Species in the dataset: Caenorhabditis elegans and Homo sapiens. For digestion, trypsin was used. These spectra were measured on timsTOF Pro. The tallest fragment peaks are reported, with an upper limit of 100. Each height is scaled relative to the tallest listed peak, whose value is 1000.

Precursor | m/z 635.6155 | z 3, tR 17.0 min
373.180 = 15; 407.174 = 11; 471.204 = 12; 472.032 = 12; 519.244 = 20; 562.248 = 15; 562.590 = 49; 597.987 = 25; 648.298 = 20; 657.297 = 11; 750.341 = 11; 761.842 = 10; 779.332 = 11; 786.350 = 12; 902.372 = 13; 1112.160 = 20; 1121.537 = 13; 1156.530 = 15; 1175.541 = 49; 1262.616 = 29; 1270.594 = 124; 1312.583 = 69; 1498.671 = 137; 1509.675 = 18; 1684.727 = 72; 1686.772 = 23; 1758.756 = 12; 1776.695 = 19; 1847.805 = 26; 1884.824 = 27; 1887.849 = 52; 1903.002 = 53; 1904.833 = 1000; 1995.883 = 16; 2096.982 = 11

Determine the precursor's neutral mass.
Mass (neutral) 1903.825 Da, computed as (m/z − 1.00728) × 3.

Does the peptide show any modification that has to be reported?
Modifications to report: none.

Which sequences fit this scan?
{"GYWWHFKDHEEQDK": "99%"}

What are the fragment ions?
mz,ion
407.174,b3
519.244,y4
648.298,y10-17(2+)
657.297,internal WWHF
1175.541,y9
1312.583,y10
1498.671,y11
1684.727,y12
1758.756,b13
1847.805,y13
1904.833,prec

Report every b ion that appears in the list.
b3 and b13.

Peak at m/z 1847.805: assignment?
m/z 1847.805 is labelled y13, which refers to the last 13 residues (YWWHFKDHEEQDK), charge 1+.

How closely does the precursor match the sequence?
The error is -1.6 ppm, given a calculated m/z of 635.6165.